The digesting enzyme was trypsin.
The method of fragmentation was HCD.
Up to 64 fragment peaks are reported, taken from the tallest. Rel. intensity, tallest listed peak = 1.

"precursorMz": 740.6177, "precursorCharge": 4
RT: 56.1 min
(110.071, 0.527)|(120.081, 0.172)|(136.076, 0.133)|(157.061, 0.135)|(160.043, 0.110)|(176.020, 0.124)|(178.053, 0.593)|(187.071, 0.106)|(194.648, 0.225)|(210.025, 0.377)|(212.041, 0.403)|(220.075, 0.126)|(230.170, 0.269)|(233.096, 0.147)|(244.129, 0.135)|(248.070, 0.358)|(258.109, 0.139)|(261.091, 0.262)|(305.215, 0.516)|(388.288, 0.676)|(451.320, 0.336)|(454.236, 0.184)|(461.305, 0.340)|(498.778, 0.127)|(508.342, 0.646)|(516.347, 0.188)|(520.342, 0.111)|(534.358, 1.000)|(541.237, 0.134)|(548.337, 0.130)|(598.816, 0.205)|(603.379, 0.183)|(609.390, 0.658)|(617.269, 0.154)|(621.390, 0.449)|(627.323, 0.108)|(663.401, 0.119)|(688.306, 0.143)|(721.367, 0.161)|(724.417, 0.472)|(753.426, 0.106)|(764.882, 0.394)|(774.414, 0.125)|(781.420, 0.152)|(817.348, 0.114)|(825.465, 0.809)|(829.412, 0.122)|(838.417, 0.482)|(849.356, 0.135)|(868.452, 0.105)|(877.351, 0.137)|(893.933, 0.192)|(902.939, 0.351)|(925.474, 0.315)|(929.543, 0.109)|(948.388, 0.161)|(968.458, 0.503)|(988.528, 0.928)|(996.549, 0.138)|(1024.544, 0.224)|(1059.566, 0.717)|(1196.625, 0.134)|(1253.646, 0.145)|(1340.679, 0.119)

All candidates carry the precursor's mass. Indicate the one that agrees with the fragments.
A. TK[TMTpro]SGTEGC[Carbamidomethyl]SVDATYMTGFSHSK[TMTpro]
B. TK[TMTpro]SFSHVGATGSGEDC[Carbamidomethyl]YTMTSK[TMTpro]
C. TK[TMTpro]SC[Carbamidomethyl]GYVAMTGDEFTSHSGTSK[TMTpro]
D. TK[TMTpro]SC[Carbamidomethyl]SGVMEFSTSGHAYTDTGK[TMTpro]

D. Matched ions (b and y): 3 for A, 3 for B, 5 for C and 23 for D.

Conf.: confident
Matched peaks:
110.07: Imm-H
120.08: Imm-F
136.08: Imm-Y
220.08: internal SC[Carbamidomethyl]-CO
233.10: internal ME-CO
244.13: internal SGV
248.07: internal SC[Carbamidomethyl]
261.09: internal ME
305.22: whole tag
451.32: y1
454.24: b6-H2O²⁺
508.34: y2
516.35: b2-H2O
520.34: internal K[TMTpro]S
534.36: b2
598.82: y8²⁺
603.38: b3-H2O
609.39: y3
621.39: b3
627.32: y9²⁺
721.37: y11²⁺
724.42: y4
753.43: a4
764.88: y12²⁺
781.42: b4
825.47: y5
829.41: y13-H2O²⁺
838.42: y13²⁺
868.45: b5
893.93: y14-H2O²⁺
902.94: y14²⁺
925.47: b6
968.46: y15²⁺
988.53: y6
996.55: a7
1024.54: b7
1059.57: y7
1196.63: y8
1253.65: y9
1340.68: y10